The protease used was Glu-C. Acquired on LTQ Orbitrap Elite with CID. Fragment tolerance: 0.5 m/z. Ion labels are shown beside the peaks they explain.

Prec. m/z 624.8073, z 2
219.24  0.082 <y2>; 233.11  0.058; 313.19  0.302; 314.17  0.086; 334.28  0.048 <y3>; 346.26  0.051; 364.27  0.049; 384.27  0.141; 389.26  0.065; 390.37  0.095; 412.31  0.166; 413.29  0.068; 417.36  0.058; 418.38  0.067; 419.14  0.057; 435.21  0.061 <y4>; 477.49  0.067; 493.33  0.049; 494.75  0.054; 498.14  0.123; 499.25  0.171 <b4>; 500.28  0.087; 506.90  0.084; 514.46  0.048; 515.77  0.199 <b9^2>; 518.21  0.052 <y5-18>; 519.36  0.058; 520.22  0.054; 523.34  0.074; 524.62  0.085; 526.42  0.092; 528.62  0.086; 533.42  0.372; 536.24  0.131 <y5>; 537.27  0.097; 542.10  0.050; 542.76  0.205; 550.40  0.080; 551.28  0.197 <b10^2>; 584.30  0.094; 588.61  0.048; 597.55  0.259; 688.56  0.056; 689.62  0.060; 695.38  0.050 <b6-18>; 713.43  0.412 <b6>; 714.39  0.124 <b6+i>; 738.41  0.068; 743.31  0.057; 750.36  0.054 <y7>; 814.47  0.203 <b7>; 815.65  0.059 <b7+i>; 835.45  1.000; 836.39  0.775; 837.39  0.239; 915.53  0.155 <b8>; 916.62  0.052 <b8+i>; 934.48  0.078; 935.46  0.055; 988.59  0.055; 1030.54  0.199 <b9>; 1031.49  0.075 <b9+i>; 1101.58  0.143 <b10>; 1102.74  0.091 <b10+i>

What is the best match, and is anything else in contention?
LDNRLTTTDAE
Posterior probability: 99%

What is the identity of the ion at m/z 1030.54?
m/z 1030.54 represents b9, namely the first 9 residues (LDNRLTTTD), charge 1+.

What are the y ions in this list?
y2, y3, y4, y5 and y7.